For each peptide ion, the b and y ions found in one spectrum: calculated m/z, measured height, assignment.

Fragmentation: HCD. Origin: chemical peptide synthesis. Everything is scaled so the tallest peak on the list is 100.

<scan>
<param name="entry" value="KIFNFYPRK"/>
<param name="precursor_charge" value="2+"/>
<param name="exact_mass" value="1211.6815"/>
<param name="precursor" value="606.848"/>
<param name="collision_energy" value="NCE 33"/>
<mz_array>147.113 242.186 400.267 542.801 563.330 710.398 824.441 971.510 1084.594</mz_array>
<intensity_array>63.8 11.9 18.6 15.7 17.0 23.9 30.5 100.0 34.8</intensity_array>
<label>"y1" "b2" "y3" "y8^2" "y4" "y5" "y6" "y7" "y8"</label>
</scan>

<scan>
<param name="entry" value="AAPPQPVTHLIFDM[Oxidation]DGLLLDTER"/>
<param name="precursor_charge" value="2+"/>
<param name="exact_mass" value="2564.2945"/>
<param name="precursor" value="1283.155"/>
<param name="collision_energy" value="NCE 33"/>
<mz_array>175.119 240.134 337.187 405.209 465.246 520.236 633.320 746.404 762.414 899.473 916.510 1012.557 1031.537 1051.035 1125.641 1131.577 1163.591 1178.572 1212.117 1293.599 1387.737 1440.667 1553.752 1666.836</mz_array>
<intensity_array>24.2 10.9 2.3 63.2 8.1 12.9 9.0 9.7 2.7 12.3 100.0 14.2 12.2 18.8 9.2 9.1 8.7 19.7 63.2 9.5 4.9 12.1 8.7 9.4</intensity_array>
<label>"y1" "b3" "b4" "y3" "b5" "y4" "y5" "y6" "b8" "b9" "y8" "b10" "y9" "y18^2" "b11" "b21^2" "y20^2" "y10" "y21^2" "y11" "b13" "y12" "y13" "y14"</label>
</scan>

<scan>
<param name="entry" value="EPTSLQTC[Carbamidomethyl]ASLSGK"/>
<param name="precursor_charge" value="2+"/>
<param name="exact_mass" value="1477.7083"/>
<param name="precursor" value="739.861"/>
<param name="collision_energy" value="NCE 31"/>
<mz_array>147.113 204.134 227.103 291.166 328.150 404.250 415.182 491.282 528.266 532.774 562.320 656.325 675.340 722.350 757.373 823.398 917.403 951.456 1064.541 1151.573 1252.620</mz_array>
<intensity_array>12.7 24.6 5.1 56.8 2.7 21.9 4.4 33.3 2.1 1.9 24.3 2.2 12.6 43.4 1.5 100.0 2.2 76.6 26.6 24.5 17.0</intensity_array>
<label>"y1" "y2" "b2" "y3" "b3" "y4" "b4" "y5" "b5" "y10^2" "y6" "b6" "y13^2" "y7" "b7" "y8" "b8" "y9" "y10" "y11" "y12"</label>
</scan>

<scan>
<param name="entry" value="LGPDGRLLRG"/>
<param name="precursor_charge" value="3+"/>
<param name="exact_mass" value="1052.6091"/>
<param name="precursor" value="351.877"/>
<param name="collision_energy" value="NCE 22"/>
<mz_array>171.113 336.219 345.224 355.203 383.193 393.733 442.259 458.309 470.770</mz_array>
<intensity_array>5.6 15.0 0.2 0.2 0.5 4.0 45.3 0.4 100.0</intensity_array>
<label>"b2" "y6^2" "y3" "b7^2" "b4" "y7^2" "y8^2" "y4" "y9^2"</label>
</scan>

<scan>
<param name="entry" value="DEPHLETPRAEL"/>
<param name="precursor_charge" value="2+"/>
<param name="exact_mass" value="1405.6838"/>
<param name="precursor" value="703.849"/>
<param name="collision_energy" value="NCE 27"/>
<mz_array>132.102 245.077 342.130 479.188 533.288 573.781 581.814 585.336 592.273 638.302 646.336 686.383 721.315 815.426 822.363 928.510 1065.569 1162.621</mz_array>
<intensity_array>0.2 4.2 1.3 12.4 16.6 0.6 100.0 7.9 7.4 4.7 5.6 12.5 5.1 23.9 2.5 22.3 5.9 3.1</intensity_array>
<label>"y1" "b2" "b3" "b4" "y9^2" "b10^2" "y10^2" "y5" "b5" "b11^2" "y11^2" "y6" "b6" "y7" "b7" "y8" "y9" "y10"</label>
</scan>

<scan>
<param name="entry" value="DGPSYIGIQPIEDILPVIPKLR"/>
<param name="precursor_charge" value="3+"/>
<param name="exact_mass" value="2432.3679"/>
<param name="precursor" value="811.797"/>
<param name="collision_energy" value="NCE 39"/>
<mz_array>175.119 270.108 288.203 357.140 513.351 520.204 626.435 633.288 690.309 725.503 803.393 822.556 931.452 935.640 1048.724 1163.751 1292.794 1502.930</mz_array>
<intensity_array>27.8 5.1 3.9 5.5 34.4 6.9 9.9 5.0 3.5 5.3 3.5 100.0 4.6 16.7 4.9 4.2 7.3 9.6</intensity_array>
<label>"y1" "b3" "y2" "b4" "y4" "b5" "y5" "b6" "b7" "y6" "b8" "y7" "b9" "y8" "y9" "y10" "y11" "y13"</label>
</scan>

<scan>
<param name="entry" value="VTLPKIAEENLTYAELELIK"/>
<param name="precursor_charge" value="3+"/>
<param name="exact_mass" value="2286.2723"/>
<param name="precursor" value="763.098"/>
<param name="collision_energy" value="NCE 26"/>
<mz_array>147.113 187.144 201.123 260.197 314.207 373.281 489.779 491.284 502.324 540.303 548.306 596.845 604.848 615.408 652.439 655.372 736.903 744.450 772.422 815.487 836.943 852.519 893.485 958.007 978.551 981.562 987.543 1044.085 1079.598 1094.609 1095.604 1192.682 1208.688 1309.736</mz_array>
<intensity_array>15.2 1.4 21.2 7.2 2.8 9.5 15.8 4.4 12.8 15.6 41.9 3.6 23.6 12.3 3.7 34.7 3.5 34.9 4.3 78.6 3.3 6.4 3.6 4.4 100.0 13.9 23.2 10.4 76.2 5.4 43.9 8.1 9.1 5.5</intensity_array>
<label>"y1" "y3^2" "b2" "y2" "b3" "y3" "y8^2" "b9^2" "y4" "y9^2" "b10^2" "y10^2" "b11^2" "y5" "b6" "b12^2" "b13^2" "y6" "b14^2" "y7" "b15^2" "b8" "b16^2" "b17^2" "y8" "b9" "y17^2" "y18^2" "y9" "y19^2" "b10" "y10" "b11" "b12"</label>
</scan>

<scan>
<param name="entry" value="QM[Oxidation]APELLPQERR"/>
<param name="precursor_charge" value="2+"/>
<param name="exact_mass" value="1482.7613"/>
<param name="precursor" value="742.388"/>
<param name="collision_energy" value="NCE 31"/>
<mz_array>175.119 276.101 331.220 347.138 456.275 569.322 573.234 604.841 678.359 685.374 798.458 911.542 1137.637 1208.675 1309.657</mz_array>
<intensity_array>100.0 36.1 72.8 9.5 40.2 93.0 7.9 69.1 8.8 65.8 19.3 27.2 41.6 17.1 12.6</intensity_array>
<label>"y1" "b2" "y2" "b3" "y7^2" "y9^2" "b5" "y10^2" "y11^2" "y5" "y6" "y7" "y9" "y10" "b11"</label>
</scan>

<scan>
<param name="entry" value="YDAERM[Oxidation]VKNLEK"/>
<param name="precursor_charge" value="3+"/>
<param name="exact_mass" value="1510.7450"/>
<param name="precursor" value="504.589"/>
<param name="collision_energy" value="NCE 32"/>
<mz_array>147.113 276.155 279.098 318.143 350.135 389.239 503.282 517.295 562.264 581.816 617.335 618.806 631.377 635.278 674.848 683.327 782.314 881.382</mz_array>
<intensity_array>62.2 25.6 27.2 1.1 3.4 13.4 22.3 9.2 6.8 5.1 67.8 4.6 5.8 1.6 100.0 5.6 2.5 7.9</intensity_array>
<label>"y1" "y2" "b2" "b5^2" "b3" "y3" "y4" "y8^2" "b9^2" "y9^2" "y10^2" "b10^2" "y5" "b5" "y11^2" "b11^2" "b6" "b7"</label>
</scan>

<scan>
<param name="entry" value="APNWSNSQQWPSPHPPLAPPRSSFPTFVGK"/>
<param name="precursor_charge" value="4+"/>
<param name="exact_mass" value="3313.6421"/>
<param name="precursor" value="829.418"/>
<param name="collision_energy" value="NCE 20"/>
<mz_array>147.113 169.097 204.134 283.140 469.219 556.251 566.651 644.688 670.294 706.049 768.076 809.363 810.762 849.472 853.448 882.459 882.472 920.473 949.484 966.528 1011.510 1013.444 1049.525 1058.571 1095.529 1383.608</mz_array>
<intensity_array>15.3 8.5 27.5 10.7 26.2 14.5 16.5 13.6 11.6 58.9 31.1 53.1 16.2 100.0 14.9 30.6 30.6 45.8 57.4 13.1 24.5 17.3 22.1 44.3 12.0 9.5</intensity_array>
<label>"y1" "b2" "y2" "b3" "b4" "b5" "y16^3" "y18^3" "b6" "y20^3" "y21^3" "b14^2" "y22^3" "y16^2" "y23^3" "y24^3" "y8" "y25^3" "y26^3" "y18^2" "y27^3" "b9" "y28^3" "y20^2" "b20^2" "b12"</label>
</scan>